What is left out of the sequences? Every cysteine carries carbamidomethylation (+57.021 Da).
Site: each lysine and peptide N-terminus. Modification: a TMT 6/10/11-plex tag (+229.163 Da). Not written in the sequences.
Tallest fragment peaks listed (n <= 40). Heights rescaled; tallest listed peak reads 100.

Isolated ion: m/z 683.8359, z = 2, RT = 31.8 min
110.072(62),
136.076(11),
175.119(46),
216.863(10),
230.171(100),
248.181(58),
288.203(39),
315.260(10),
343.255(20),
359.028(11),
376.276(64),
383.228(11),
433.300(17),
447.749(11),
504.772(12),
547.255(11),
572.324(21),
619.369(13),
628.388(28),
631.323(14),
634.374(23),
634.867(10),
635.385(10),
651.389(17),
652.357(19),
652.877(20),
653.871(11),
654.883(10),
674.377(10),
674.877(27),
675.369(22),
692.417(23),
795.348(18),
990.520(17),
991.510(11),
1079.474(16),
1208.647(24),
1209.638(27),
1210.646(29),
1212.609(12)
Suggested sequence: LNDMSCELR (confident)
Mods: only the fixed ones
Theoretical neutral mass: 1365.6584 Da
Precursor error: -0.8 ppm
Matched intensity: 29%
Backbone bonds with an ion: 4 of 8
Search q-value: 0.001
Precursor neutral mass: 1365.657 Da
Assigned peaks:
175.119 y1+
230.171 intact tag
288.203 y2+
315.260 a1+
343.255 b1+
572.324 b3+
795.348 y6+
1079.474 b7+

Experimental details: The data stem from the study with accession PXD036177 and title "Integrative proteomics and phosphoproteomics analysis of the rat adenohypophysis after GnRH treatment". Sample source (organism): Rattus norvegicus. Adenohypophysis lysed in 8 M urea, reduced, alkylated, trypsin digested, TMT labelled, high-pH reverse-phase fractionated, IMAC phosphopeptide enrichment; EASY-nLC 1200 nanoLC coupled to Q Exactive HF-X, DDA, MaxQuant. Recorded for this sample: material: adenohypophysis; multiplexed conditions: negative control and GnRH (gonadorelin) treated. Peptides were generated by digestion with trypsin. Which fragmentation method? HCD.